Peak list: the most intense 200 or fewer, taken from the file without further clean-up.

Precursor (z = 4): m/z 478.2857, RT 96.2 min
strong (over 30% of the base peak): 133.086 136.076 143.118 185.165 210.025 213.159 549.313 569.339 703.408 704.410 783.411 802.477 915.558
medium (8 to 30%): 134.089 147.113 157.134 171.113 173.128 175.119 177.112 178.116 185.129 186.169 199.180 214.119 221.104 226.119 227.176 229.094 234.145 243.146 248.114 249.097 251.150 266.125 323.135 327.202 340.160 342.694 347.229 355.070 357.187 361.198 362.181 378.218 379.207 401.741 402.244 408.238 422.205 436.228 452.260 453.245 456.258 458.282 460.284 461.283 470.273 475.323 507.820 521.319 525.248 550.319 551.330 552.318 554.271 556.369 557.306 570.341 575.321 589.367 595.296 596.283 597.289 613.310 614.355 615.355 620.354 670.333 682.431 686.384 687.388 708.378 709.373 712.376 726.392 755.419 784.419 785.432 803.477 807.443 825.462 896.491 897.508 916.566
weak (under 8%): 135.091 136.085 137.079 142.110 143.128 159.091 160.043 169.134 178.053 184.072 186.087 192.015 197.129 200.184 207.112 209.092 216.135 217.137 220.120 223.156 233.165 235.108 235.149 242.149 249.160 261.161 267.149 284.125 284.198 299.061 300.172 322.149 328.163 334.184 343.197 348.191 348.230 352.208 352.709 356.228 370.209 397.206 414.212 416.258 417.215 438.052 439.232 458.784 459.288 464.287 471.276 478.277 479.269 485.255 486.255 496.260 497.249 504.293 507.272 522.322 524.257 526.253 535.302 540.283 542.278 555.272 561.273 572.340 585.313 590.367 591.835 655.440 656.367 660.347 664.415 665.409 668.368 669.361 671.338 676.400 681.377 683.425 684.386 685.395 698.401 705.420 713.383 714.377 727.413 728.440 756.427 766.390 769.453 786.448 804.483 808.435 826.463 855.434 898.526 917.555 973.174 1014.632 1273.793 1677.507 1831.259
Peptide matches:
* GLQHLYALVLVNNKISK [99%]
Calculated mass: 1909.1149 Da | Share of listed intensity explained: 42% | Order not shown by the fragments: G1-L2, Q3-H4
Fragment matches: 136.076 (immonium Y) | 137.079 (immonium Y 13C) | 143.118 (a2) | 147.113 (y1) | 171.113 (b2) | 197.129 (y5^3) | 216.135 (y2-H2O) | 234.145 (y2) | 235.149 (y2 13C) | 284.198 (int(ALV)) | 327.202 (int(LVN)) | 328.163 (int(VNN)) | 347.229 (y3) | 348.191 (int(LYA)) | 348.230 (y3 13C) | 352.208 (y6^2) | 352.709 (y6^2 13C) | 356.228 (int(NKI)) | 357.187 (int(NNK)) | 379.207 (int(LQH)) | 401.741 (y7^2) | 402.244 (y7^2 13C) | 408.238 (a4) | 414.212 (int(HLY)) | 436.228 (b4) | 456.258 (int(VNNK)) | 458.282 (y8^2) | 458.784 (y8^2 13C) | 459.288 (y8^2 13C2) | 470.273 (int(NNKI)) | 471.276 (int(NNKI) 13C) | 475.323 (y4) | 507.820 (y9^2) | 521.319 (a5) | 522.322 (a5 13C) | 549.313 (b5) | 550.319 (b5 13C) | 572.340 (y5-NH3) | 589.367 (y5) | 590.367 (y5 13C) | 684.386 (a6) | 685.395 (a6 13C) | 686.384 (y6-NH3) | 687.388 (y6-NH3 13C) | 703.408 (y6) | 704.410 (y6 13C) | 705.420 (y6 13C2) | 712.376 (b6) | 713.383 (b6 13C) | 755.419 (a7) | 756.427 (a7 13C) | 766.390 (b7-NH3) | 783.411 (b7) | 784.419 (b7 13C) | 802.477 (y7) | 803.477 (y7 13C) | 804.483 (y7 13C2) | 896.491 (b8) | 898.526 (y8-NH3) | 915.558 (y8) | 916.566 (y8 13C) | 1014.632 (y9)

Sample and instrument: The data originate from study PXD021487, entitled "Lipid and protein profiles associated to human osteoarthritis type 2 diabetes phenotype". Sample species: Homo sapiens. Sample details: material: cartilage tissue; clinical group: osteoarthritis; extract: tryptic peptide digest. The peptides result from digestion with trypsin. Spectra were recorded on Q Exactive using HCD fragmentation.